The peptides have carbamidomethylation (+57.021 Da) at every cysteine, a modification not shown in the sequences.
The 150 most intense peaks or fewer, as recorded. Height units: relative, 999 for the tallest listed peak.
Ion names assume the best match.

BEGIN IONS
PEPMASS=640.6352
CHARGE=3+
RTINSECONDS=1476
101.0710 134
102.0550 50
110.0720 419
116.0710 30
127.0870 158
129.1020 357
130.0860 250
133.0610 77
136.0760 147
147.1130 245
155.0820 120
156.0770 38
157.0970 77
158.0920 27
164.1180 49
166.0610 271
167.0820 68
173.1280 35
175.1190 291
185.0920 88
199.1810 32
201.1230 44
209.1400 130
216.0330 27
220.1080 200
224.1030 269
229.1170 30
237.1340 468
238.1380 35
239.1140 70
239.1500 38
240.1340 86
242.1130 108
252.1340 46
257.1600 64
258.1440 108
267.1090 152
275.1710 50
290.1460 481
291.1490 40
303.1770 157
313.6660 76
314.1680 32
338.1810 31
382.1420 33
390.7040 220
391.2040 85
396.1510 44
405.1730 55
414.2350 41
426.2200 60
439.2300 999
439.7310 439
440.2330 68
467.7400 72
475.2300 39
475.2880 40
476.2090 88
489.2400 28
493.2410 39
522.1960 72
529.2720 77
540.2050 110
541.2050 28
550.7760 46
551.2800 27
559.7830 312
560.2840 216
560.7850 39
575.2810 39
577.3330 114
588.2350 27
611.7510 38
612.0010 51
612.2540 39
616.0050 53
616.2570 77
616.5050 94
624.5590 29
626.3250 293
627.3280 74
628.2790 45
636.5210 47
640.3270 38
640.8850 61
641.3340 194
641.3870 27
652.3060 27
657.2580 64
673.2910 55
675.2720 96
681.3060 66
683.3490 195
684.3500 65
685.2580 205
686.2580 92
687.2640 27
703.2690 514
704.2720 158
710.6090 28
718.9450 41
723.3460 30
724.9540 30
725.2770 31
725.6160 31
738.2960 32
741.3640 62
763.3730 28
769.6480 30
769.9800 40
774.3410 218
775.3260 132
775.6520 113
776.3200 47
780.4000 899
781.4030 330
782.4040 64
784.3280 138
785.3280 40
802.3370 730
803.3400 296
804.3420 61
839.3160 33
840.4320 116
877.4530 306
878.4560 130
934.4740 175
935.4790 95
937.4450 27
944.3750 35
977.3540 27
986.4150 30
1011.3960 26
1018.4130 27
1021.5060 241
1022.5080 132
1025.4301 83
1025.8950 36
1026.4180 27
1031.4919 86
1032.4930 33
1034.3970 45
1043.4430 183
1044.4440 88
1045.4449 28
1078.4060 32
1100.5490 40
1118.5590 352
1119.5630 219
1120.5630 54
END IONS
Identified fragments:
175.1190	y1 +R
303.1770	y2 +Q
529.2720	y4 +PE
626.3250	y5 +P
313.6660	y5^2+
683.3490	y6 +G
780.4000	y7 +P
390.7040	y7^2+
877.4530	y8 +P
439.2300	y8^2+
934.4740	y9 +G
467.7400	y9^2+
1021.5060	y10 +S
1118.5590	y11 +P
559.7830	y11^2+
267.1090	b2 +HE
396.1510	b3 +E
540.2050	b5 +GS
703.2690	b6 +Y
802.3370	b7 +V
986.4150	b9 +PS
1043.4430	b10 +G
158.0920	y1-NH3
763.3730	y7-NH3
1100.5490	y11-H2O
550.7760	y11-H2O^2+
522.1960	b5-H2O
685.2580	b6-H2O
784.3280	b7-H2O
1025.4301	b10-H2O
239.1140	a2
675.2720	a6
774.3410	a7
127.0870	int. GP-CO
155.0820	int. GP
157.0970	int. PS-CO
167.0820	int. PS-H2O
185.0920	int. PS
224.1030	int. PSG-H2O
242.1130	int. PSG
252.1340	int. GPP
493.2410	int. PSGPPG
575.2810	int. PPGPPE
101.0710	Imm-Q
102.0550	Imm-E
110.0720	Imm-H
136.0760	Imm-Y
314.1680	y5^2+ isotope
391.2040	y7^2+ isotope
439.7310	y8^2+ isotope
440.2330	y8^2+ 2nd isotope
541.2050	b5 isotope
551.2800	y11-H2O^2+ isotope
560.2840	y11^2+ isotope
560.7850	y11^2+ 2nd isotope
627.3280	y5 isotope
684.3500	y6 isotope
686.2580	b6-H2O isotope
687.2640	b6-H2O 2nd isotope
704.2720	b6 isotope
781.4030	y7 isotope
782.4040	y7 2nd isotope
785.3280	b7-H2O isotope
803.3400	b7 isotope
804.3420	b7 2nd isotope
878.4560	y8 isotope
935.4790	y9 isotope
1022.5080	y10 isotope
1044.4440	b10 isotope
1045.4449	b10 2nd isotope
1119.5630	y11 isotope
1120.5630	y11 2nd isotope
Peptide call: HEEGSYVPSGPPGPPEQR
Assignment confidence: near certain, 99%
Modifications: none
Theoretical neutral mass: 1918.8810 Da
Mass error: +1.5 ppm
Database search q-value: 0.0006
Taxon: Mycobacterium tuberculosis
Precursor neutral mass: 1918.884 Da
Order taken from the database: H1-E2, G4-S5, P15-E16

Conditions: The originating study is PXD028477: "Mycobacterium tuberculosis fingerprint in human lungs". The study covers Homo sapiens and Mycobacterium tuberculosis H37Rv. Recorded for this sample: material: exhaled breath condensate; extract: total protein, trypsin digest. Digested with trypsin. What were the spectra measured on? Q Exactive HF-X.